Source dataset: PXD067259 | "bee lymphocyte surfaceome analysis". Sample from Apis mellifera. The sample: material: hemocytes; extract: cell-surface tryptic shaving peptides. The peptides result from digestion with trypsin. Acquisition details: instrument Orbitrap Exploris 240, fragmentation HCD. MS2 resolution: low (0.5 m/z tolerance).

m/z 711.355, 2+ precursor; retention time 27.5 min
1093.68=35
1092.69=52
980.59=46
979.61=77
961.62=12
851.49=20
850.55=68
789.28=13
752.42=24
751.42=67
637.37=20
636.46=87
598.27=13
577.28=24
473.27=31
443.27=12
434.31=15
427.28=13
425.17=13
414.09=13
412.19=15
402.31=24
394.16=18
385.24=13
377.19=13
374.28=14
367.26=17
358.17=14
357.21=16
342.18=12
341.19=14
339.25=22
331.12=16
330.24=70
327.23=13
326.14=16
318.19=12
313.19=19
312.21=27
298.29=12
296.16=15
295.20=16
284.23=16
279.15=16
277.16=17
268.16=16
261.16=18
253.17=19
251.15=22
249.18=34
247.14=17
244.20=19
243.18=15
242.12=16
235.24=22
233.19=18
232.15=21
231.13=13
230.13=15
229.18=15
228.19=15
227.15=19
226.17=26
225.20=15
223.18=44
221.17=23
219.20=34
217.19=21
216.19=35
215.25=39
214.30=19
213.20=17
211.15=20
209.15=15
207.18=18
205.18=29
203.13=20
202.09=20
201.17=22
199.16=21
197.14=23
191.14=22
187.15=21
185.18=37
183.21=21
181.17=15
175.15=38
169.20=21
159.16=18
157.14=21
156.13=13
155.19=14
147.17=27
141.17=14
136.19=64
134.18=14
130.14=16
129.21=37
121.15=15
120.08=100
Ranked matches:
1) NSQLEVDYAGLGR (99%)
Mods: none
Calculated mass: 1420.6947 Da
Share of listed intensity explained: 36%
Bonds covered: 9 of 12
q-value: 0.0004
Order not shown by the fragments: N1-Q3, G10-L11
Explained peaks: 136.19 [imm(Y)]; 175.15 [y1]; 185.18 [b2-NH3]; 215.25 [y2-NH3]; 232.15 [y2]; 312.21 [b3-H2O]; 330.24 [b3]; 402.31 [y4]; 443.27 [b4]; 473.27 [y5]; 636.46 [y6]; 637.37 [y6 13C]; 751.42 [y7]; 752.42 [y7 13C]; 850.55 [y8]; 851.49 [y8 13C]; 979.61 [y9]; 980.59 [y9 13C]; 1092.69 [y10]; 1093.68 [y10 13C]